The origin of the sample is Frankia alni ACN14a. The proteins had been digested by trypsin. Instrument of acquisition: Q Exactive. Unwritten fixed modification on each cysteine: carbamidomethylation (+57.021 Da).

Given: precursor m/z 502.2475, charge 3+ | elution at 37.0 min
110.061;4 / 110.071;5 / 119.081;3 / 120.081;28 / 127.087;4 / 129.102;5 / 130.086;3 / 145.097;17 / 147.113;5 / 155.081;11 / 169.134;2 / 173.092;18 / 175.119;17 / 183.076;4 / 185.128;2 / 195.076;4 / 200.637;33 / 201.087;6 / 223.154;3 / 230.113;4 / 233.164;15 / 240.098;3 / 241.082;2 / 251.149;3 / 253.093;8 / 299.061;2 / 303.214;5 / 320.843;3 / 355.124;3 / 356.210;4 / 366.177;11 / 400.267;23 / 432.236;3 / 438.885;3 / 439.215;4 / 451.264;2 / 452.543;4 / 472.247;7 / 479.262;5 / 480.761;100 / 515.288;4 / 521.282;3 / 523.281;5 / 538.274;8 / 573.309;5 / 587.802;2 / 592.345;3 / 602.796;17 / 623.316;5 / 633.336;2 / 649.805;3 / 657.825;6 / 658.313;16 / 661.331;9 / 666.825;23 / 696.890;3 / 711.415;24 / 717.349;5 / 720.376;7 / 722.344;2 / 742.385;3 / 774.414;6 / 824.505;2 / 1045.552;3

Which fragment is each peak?
175.119 (y1), 521.282 (y4), 432.236 (y6++), 480.761 (y7++), 538.274 (y8++), 602.796 (y9++), 666.825 (y10++), 717.349 (y11++), 173.092 (b2), 472.247 (y7-NH3++), 657.825 (y10-H2O++), 658.313 (y10-NH3++), 155.081 (b2-H2O), 145.097 (a2), 230.113 (int TQ), 120.081 (imm F)

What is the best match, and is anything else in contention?
- ATQEDPWRQFAR - very high, 99%

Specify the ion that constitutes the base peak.
Identity of m/z 480.761: y7++ - the last 7 residues (PWRQFAR), charge 2+.

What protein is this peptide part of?
Small ribosomal subunit protein bS1 (rpsA, Q0RPU6), residues 316 to 327.